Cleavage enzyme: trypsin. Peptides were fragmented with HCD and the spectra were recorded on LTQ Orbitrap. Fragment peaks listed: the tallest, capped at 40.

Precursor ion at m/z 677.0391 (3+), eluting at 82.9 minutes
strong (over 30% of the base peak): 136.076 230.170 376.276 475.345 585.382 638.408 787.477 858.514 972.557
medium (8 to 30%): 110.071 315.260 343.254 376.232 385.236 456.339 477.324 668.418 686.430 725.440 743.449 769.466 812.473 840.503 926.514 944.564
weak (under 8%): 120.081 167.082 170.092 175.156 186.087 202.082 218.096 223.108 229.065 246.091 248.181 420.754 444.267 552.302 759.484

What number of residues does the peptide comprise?
Residues: 14.

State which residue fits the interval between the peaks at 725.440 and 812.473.
With a residue mass of 87.032, serine (S) matches the gap of 87.033.

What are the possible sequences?
1) (tmt)-LIETTANMNSSYVK(tmt) | 0.99

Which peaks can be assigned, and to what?
376.276 -> y1, 475.345 -> y2, 638.408 -> y3, 725.440 -> y4, 812.473 -> y5, 926.514 -> y6, 343.254 -> b1, 456.339 -> b2, 585.382 -> b3, 686.430 -> b4, 787.477 -> b5, 858.514 -> b6, 972.557 -> b7, 668.418 -> b4-H2O, 769.466 -> b5-H2O, 840.503 -> b6-H2O, 315.260 -> a1, 759.484 -> a5, 944.564 -> a7, 186.087 -> int. AN, 202.082 -> int. NS, 218.096 -> int. NM-CO, 246.091 -> int. NM, 136.076 -> Imm-Y, 230.170 -> intact tag

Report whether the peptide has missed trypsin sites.
The peptide contains none.

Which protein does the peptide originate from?
Transcriptional regulator ATRX (ATRX, P46100), residues 359 to 372.

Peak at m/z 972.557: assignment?
You are looking at b7 at m/z 972.557, which corresponds to the first 7 residues (LIETTAN), charge 1+.

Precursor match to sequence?
Using the theoretical m/z of 677.0395, one obtains an error of -0.6 ppm.